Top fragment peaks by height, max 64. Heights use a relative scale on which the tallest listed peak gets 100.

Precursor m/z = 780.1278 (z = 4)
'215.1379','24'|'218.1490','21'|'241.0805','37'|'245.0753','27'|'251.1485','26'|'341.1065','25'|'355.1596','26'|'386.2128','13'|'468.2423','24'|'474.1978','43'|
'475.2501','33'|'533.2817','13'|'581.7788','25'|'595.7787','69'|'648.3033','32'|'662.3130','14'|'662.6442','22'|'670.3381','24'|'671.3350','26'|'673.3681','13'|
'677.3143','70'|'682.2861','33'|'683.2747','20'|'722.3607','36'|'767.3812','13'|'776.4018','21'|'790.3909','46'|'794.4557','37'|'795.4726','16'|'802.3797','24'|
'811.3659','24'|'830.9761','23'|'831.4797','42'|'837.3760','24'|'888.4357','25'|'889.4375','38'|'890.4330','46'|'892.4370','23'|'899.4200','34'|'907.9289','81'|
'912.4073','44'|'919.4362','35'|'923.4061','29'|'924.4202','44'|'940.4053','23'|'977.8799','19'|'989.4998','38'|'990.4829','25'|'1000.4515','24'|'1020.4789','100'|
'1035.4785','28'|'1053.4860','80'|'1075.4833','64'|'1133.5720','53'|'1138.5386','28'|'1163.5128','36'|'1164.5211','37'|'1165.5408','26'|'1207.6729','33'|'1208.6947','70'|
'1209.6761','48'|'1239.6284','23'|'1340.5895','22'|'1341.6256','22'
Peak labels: 1020.4789 y(9); 907.9289 y(16)++; 1053.4860 b(9); 677.3143 y(6); 595.7787 b(10)++; 1133.5720 y(10); 790.3909 y(7); 924.4202 b(16)++; 912.4073 a(8); 474.1978 internal PNFD; 919.4362 y(8); 899.4200 y(16)-NH3++; 475.2501 y(4); 1035.4785 b(9)-H2O; 671.3350 y(12)++; 802.3797 y(14)++; 1239.6284 b(11)-CH4SO; 940.4053 b(8); 662.6442 b(17)+++ isotope; 218.1490 y(2); 683.2747 b(5); 662.3130 b(17)+++
Hits:
  KM(+15.99)DEYVASLHLPNFDAHLTELSDEQAK (high, 99%)
Bonds covered: 15 of 26
Protein match: Adenosylhomocysteinase (MEDL_33591, A0A8S3SIQ8)
Position in protein: 410-436
Organism: Mytilus edulis

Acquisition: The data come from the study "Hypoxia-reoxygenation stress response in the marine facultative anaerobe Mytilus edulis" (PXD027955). Sample origin: Mytilus edulis. Recorded for this sample: material: digestive gland mitochondria; extract: phosphoprotein enrichment; treatment: normoxic control. Digestion of the proteins employed trypsin. The peptides were measured on Q Exactive.